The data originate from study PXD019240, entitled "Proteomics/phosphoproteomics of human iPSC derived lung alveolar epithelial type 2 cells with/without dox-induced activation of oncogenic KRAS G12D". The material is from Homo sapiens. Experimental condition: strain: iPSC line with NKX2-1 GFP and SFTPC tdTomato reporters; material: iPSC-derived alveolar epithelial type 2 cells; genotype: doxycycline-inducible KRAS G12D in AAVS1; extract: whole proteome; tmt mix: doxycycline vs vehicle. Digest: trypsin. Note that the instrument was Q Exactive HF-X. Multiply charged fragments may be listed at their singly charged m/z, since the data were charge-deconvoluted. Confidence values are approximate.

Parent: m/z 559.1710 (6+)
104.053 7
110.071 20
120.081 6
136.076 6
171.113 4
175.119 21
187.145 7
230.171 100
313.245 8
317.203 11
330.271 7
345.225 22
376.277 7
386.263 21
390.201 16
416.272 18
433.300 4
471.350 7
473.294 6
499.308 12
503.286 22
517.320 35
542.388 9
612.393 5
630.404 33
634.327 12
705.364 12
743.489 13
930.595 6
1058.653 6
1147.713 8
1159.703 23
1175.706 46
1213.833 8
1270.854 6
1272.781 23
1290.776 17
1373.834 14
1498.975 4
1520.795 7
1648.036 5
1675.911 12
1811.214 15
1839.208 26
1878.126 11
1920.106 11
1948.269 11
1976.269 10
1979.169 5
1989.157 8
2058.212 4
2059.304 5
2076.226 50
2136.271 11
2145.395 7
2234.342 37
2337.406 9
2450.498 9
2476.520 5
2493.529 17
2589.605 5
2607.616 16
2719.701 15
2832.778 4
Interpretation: (+229.16)-C(+57.02)LMALK(+229.16)VPTTEK(+229.16)PTVTVNFRK(+229.16)
Estimated confidence: 0.99
Mods: a TMT 6/10/11-plex tag on the N-terminus, carbamidomethylation on C1, a TMT 6/10/11-plex tag on K6, a TMT 6/10/11-plex tag on K12 and a TMT 6/10/11-plex tag on K21 | Calculated mass: 3348.9801 Da | Matched intensity: 37% | Backbone bonds with an ion: 11 of 20 | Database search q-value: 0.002 | Protein match: Eukaryotic translation initiation factor 4 gamma 1 (EIF4G1, Q04637) | Location: 821-841 | Measured neutral mass: 3348.982 Da | Order not fixed by the main ion series: L5-K6, T10-E11, P13-R20
Fragment assignments:
imm M: 104.05
imm F: 120.08
cleaved tag: 230.17
y1: 376.28
b1: 390.20
b2: 503.29
int. ALK(+229.16): 542.39
b3: 634.33
b4: 705.36
a6: 1147.71
b6: 1175.71
y9: 1290.78
y10: 1648.04
y12: 1878.13
y13: 1979.17
y14-H2O: 2058.21
y14: 2076.23